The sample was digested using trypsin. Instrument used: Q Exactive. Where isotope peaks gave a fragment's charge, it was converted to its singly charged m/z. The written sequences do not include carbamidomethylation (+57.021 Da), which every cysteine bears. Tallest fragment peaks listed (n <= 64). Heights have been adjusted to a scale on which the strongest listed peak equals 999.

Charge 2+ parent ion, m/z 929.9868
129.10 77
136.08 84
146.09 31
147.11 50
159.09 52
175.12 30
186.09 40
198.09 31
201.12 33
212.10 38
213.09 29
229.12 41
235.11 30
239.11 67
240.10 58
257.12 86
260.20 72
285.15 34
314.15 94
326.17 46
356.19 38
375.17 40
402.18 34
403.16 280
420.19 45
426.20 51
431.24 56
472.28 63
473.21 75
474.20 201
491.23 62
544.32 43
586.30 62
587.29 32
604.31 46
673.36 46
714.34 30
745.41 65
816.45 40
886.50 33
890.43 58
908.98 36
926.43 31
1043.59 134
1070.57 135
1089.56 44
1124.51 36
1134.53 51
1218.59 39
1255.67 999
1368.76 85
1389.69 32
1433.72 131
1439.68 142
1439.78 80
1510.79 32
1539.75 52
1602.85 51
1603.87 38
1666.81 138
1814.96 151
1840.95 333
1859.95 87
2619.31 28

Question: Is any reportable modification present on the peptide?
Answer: The answer is no.

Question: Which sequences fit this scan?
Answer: QQYALPDGSIIEIGQAR (confidence 99%)

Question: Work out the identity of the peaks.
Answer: [(136.08, "Y immonium"), (175.12, "y1"), (186.09, "int. GQ"), (201.12, "int. SI"), (213.09, "int. PD"), (235.11, "int. YA"), (239.11, "b2-H2O"), (240.10, "b2-NH3"), (257.12, "b2"), (326.17, "int. LPD"), (402.18, "b3-H2O"), (403.16, "b3-NH3"), (420.19, "b3"), (431.24, "y4"), (473.21, "b4-H2O"), (474.20, "b4-NH3"), (491.23, "b4"), (544.32, "y5"), (586.30, "b5-H2O"), (604.31, "b5"), (673.36, "y6"), (1043.59, "y10"), (1255.67, "y12"), (1368.76, "y13"), (1439.78, "y14"), (1602.85, "y15")]

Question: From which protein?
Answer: Beta-centractin (NEMVEDRAFT_v1g159077, A7RID7), residues 239 to 255.

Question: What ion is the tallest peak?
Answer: At m/z 1255.67 the ion is y12, which denotes the last 12 residues (PDGSIIEIGQAR), charge 1+.